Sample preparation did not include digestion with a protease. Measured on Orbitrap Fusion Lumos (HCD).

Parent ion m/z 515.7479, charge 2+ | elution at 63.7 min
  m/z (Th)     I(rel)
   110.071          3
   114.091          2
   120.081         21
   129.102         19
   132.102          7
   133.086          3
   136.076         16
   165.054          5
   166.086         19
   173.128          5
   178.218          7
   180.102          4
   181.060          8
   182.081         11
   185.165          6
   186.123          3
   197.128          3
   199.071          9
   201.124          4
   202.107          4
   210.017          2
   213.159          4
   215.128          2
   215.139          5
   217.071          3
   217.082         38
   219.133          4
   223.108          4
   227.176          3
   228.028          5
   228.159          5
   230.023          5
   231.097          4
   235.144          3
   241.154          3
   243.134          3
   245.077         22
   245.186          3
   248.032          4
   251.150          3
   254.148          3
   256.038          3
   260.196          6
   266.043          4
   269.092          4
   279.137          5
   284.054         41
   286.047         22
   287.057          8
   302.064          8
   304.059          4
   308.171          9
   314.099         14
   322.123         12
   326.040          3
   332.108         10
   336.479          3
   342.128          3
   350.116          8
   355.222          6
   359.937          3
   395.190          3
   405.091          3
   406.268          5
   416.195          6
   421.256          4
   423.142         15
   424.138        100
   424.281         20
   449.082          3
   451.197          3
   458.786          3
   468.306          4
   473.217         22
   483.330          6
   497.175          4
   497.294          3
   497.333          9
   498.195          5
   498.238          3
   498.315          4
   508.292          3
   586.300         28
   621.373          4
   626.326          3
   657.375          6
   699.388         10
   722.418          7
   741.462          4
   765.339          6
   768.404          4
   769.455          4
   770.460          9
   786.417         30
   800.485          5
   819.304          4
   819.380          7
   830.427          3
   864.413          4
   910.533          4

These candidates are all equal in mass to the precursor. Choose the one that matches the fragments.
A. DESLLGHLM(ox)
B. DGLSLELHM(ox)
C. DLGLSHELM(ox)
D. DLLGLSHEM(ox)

Option A.

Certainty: 99%
Ions assigned: Imm-H 110.071; y(2)-CH4SO 215.139; a(2) 217.082; b(2) 245.077; y(2) 279.137; internal LGH 308.171; b(3)-H2O 314.099; b(3) 332.108; y(3) 416.195; internal LLGH 421.256; y(4) 473.217; y(5) 586.300; y(6) 699.388; y(7)-CH4SO 722.418; y(7)-H2O 768.404; y(7) 786.417